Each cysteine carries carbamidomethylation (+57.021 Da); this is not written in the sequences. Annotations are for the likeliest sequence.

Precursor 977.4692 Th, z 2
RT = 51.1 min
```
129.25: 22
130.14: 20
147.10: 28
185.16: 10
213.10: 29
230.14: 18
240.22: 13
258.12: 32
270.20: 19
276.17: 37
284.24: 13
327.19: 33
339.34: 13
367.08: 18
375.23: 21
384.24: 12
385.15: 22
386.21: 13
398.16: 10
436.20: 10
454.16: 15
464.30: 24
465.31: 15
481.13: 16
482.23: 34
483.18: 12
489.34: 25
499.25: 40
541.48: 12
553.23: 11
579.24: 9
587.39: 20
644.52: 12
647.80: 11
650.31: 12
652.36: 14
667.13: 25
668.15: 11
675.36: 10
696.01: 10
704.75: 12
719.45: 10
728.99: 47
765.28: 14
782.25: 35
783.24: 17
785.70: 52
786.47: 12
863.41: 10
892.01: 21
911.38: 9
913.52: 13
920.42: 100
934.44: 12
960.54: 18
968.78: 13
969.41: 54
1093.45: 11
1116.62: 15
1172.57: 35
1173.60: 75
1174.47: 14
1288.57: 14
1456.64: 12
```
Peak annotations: y1-H2O at 129.25; y1 at 147.10; y2-H2O at 258.12; b3 at 270.20; y2 at 276.17; b4-H2O at 367.08; y3 at 375.23; b4 at 385.15; b5-H2O at 481.13; b5-NH3 at 482.23; b5-NH3 M+1 at 483.18; y4 at 489.34; b5 at 499.25; b6-NH3 at 579.24; y11(2+) at 644.52; b7-NH3 at 650.31; y5 at 652.36; b7 at 667.13; b7 M+1 at 668.15; b8-NH3 or y6 at 765.28; b8 at 782.25; b8 M+1 at 783.24; y14(2+) at 785.70; y17(2+) at 920.42; parent-H2O(2+) at 968.78; parent-NH3(2+) at 969.41; y10 at 1172.57
Leading candidate: DGPDNPAN[Deamidated]GPRPLYNVEK (toss-up) or DGPDNPANGPR[Deamidated]PLYNVEK (long shot)
Same sequence; the site is what is uncertain.

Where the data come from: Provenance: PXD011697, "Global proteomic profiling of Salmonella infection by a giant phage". The sample comes from Salmonella phage SPN3US. Conditions of this sample: material: cells; medium: M9CA medium with glucose. Digestion was done with trypsin. Analysis was carried out on Orbitrap Fusion Lumos. Fragment m/z values are accurate only to about 0.5.